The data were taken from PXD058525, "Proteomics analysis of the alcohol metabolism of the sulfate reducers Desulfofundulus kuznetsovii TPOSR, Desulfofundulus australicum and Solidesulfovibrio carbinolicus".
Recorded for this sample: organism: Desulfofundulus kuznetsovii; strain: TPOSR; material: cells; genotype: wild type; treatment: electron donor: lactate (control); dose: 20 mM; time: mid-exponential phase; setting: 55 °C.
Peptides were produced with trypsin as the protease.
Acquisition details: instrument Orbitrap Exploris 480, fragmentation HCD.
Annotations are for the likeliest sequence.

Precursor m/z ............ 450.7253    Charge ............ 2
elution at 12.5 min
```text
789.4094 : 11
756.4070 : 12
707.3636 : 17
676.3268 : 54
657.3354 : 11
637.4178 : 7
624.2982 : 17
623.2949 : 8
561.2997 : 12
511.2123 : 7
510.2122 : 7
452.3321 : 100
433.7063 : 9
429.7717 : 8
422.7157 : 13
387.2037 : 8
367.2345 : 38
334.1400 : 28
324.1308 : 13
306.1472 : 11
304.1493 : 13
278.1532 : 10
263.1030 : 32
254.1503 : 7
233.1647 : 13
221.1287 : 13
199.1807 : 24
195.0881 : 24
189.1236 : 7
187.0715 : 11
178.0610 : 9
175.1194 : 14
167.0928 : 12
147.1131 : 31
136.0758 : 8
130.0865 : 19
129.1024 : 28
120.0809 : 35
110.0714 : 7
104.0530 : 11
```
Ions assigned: 147.1131 -> y1 +K | 278.1532 -> y2 +M | 195.0881 -> b2 +GH | 324.1308 -> b3 +E | 510.2122 -> b4 +W | 623.2949 -> b5 +L | 129.1024 -> y1-H2O | 130.0865 -> y1-NH3 | 167.0928 -> a2 | 104.0530 -> immonium M | 110.0714 -> immonium H
Rank 1: GHEWLMK
Conf.: 0.98
Mods: none
Theoretical neutral mass: 899.4324 Da
Precursor error: +4.1 ppm
Bond coverage: 5 of 6
Observed mass: 899.436 Da
Peptide ends: one end was not made by the enzyme